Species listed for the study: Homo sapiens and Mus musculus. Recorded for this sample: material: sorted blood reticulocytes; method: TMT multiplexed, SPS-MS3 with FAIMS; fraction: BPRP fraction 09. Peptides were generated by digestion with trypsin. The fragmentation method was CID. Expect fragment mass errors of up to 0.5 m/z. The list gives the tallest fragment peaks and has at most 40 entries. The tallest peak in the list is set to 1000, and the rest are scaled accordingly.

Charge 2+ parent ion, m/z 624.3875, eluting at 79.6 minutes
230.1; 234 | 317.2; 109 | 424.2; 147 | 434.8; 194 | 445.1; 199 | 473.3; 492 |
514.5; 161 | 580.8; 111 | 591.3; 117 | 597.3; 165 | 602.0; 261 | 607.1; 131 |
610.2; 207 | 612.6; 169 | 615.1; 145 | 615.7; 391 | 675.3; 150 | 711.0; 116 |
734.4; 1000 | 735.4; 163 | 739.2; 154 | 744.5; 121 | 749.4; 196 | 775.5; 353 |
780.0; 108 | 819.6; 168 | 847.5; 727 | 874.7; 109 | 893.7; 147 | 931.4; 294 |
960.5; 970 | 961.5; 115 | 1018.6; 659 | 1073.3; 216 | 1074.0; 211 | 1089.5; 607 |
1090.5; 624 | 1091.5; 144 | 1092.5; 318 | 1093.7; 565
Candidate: (+229.16)-SGVFNILIR
Probability correct: 0.99
PTMs: a TMT 6/10/11-plex tag on the N-terminus; Precursor mass error: +0.3 ppm; Intensity explained: 43%; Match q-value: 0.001; Taxon: Mus musculus; Observed mass: 1246.760 Da; Order taken from the database: F4-N5, I8-R9
Marked peaks: y4 at 514.5, y6 at 775.5, y7 at 874.7, y8 at 931.4, b1 at 317.2, b3 at 473.3, b5 at 734.4, b6 at 847.5, b7 at 960.5, p-H2O 2+ at 615.7, b5 13C at 735.4, b7 13C at 961.5